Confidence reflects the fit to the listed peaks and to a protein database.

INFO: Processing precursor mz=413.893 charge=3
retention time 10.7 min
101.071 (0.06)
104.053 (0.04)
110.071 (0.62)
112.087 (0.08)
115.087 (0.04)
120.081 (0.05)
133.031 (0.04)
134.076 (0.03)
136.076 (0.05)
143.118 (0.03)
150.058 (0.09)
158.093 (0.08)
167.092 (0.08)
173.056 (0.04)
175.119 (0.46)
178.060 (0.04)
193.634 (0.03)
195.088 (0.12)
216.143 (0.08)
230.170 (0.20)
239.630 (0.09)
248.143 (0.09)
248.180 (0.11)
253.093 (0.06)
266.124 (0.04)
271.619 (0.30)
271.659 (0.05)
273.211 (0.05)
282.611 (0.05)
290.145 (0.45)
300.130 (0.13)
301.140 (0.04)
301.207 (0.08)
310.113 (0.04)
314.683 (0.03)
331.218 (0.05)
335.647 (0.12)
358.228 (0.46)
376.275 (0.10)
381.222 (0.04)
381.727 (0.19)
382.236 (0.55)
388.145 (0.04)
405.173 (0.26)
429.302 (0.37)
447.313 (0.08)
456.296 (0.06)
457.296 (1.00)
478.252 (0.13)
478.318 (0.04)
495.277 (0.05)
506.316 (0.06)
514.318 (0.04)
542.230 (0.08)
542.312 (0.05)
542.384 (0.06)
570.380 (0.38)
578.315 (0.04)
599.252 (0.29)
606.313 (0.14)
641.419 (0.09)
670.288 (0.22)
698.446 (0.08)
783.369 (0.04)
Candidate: [TMT6plex]-AGVLAGHDN[Deamidated]R
Estimated probability: 99%
Not ruled out: none found
Mods: a TMT 6/10/11-plex tag on the N-terminus and deamidation on N9
Theoretical neutral mass: 1238.6570 Da
Explained peaks: 110.071: Imm-H, 112.087: Imm-R-17, 158.093: y1-17, 167.092: internal GH-28, 175.119: y1, 195.088: internal GH, 230.170: tag ion, 253.093: internal HD, 266.124: internal AGH, 271.619: y4^2+, 273.211: a1, 290.145: y2, 300.130: y5^2+, 301.207: b1, 310.113: internal GHD, 335.647: y6^2+, 358.228: b2, 388.145: y3-17, 405.173: y3, 429.302: a3, 457.296: b3, 542.230: y4, 542.384: a4, 570.380: b4, 599.252: y5, 641.419: b5, 670.288: y6, 698.446: b6, 783.369: y7

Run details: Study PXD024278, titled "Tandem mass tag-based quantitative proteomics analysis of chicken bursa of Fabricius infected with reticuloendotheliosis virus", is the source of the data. The biological source of the sample is Gallus gallus. Conditions of this sample: strain: specific-pathogen-free chicken; material: bursa of Fabricius; fraction: 5. Protease used: trypsin. The instrument was Q Exactive Plus, and the fragmentation method was HCD.